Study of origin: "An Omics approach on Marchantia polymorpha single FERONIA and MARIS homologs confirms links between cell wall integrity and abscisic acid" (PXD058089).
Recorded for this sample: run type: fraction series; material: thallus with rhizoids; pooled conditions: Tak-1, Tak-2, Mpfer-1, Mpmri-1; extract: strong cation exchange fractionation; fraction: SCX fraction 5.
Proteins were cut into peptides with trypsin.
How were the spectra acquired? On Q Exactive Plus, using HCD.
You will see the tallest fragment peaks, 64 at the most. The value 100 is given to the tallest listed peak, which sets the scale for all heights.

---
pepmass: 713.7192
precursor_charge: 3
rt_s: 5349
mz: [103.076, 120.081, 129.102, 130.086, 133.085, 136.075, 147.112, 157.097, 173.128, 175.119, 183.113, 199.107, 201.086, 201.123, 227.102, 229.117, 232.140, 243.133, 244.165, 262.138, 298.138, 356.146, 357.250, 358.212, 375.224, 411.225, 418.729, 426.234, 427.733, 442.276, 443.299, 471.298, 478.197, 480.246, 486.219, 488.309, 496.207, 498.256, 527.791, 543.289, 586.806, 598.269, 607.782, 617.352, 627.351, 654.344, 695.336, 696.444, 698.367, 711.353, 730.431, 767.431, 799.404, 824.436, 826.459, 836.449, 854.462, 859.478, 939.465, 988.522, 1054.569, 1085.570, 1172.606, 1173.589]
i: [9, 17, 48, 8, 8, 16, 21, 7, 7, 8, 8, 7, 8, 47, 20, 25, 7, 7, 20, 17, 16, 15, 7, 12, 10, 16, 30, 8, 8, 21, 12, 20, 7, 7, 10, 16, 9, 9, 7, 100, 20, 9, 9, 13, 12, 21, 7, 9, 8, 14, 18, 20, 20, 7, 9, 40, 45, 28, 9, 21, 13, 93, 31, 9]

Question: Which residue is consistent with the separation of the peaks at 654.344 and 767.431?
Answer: They sit 113.087 apart, and that matches leucine or isoleucine (L/I) (residue mass 113.084).

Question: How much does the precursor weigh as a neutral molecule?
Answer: The neutral mass is 2138.136 Da, from (m/z − 1.00728) × 3.

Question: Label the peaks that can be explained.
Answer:
m/z 147.11: y1
m/z 262.14: y2
m/z 375.22: y3
m/z 488.31: y4
m/z 617.35: y5
m/z 730.43: y6
m/z 859.48: y7
m/z 988.52: y8
m/z 1085.57: y9
m/z 543.29: y9(2+)
m/z 1172.61: y10
m/z 586.81: y10(2+)
m/z 229.12: b2
m/z 654.34: b6
m/z 767.43: b7
m/z 854.46: b8
m/z 427.73: b8(2+)
m/z 1054.57: b10
m/z 527.79: b10(2+)
m/z 129.10: y1-18
m/z 130.09: y1-17
m/z 799.40: y14-17(2+)
m/z 836.45: b8-18
m/z 418.73: b8-18(2+)
m/z 201.12: a2
m/z 199.11: internal PE-28
m/z 201.09: internal AE
m/z 227.10: internal PE
m/z 243.13: internal EL
m/z 298.14: internal PAE
m/z 356.15: internal PEE
m/z 411.23: internal PAEL
m/z 426.23: internal KPAE
m/z 498.26: internal PAELS
m/z 598.27: internal PEELE
m/z 711.35: internal PEELEL

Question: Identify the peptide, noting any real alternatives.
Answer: DLKPAELSLSPEELELLDK [0.99]